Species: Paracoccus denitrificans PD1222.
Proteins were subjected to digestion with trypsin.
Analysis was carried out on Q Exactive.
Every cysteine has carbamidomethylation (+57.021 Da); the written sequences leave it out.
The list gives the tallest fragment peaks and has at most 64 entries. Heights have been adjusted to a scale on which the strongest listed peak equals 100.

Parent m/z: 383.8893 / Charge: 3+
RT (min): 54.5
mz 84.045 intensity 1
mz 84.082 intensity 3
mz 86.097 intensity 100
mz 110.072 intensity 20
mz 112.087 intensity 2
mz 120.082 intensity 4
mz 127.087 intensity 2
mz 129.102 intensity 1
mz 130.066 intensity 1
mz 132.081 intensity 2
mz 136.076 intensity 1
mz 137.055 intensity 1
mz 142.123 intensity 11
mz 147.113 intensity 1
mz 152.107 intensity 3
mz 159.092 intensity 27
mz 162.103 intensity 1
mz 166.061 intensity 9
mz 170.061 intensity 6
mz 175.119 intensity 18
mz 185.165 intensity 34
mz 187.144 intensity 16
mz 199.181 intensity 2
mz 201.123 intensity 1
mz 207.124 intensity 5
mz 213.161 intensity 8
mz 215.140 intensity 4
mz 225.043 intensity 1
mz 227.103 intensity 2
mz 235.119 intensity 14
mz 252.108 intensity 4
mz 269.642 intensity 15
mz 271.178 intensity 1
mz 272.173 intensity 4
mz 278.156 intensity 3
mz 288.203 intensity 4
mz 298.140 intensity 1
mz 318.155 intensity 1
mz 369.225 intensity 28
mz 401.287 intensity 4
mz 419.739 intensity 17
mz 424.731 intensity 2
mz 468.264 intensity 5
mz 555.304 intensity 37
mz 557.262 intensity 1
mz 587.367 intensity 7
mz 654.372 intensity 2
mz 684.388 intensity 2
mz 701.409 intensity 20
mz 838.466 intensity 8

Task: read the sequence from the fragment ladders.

With m/z 383.8893 and charge 3+, the precursor has a neutral mass of 1148.646 Da.

Series: y; read from: C-terminus; start: water plus a proton (19.018):
y1 175.119: +156.101 = R
y2 288.203: +113.084 = L/I
y3 401.287: +113.084 = L/I
y4 587.367: +186.080 = W
y5 701.409: +114.042 = N
y6 838.466: +137.057 = H
Final y -> MH+: 311.19 = a gap (residues unknown)

That gives (311.19 Da)HNWLLR; these steps do not settle the rest. Mass does not tell L from I, so L stands for either.

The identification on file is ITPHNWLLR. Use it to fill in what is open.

ITP weighs 311.185, for the gap of 311.19.
Calculated mass 1148.645 Da; observed 1148.646 Da.

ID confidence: firm
Matched peaks:
  86.097 immonium L/I
  159.092 immonium W
  701.409 y5
  110.072 immonium H
  175.119 y1
  419.739 y6^2
  187.144 a2
  235.119 int(PH)
  838.466 y6
  587.367 y4
  468.264 y7^2
  207.124 int(PH-28)
  288.203 y2
  401.287 y3
  252.108 int(HN)
  215.140 b2
  684.388 y5-17
  112.087 immonium R-17
  271.178 y2-17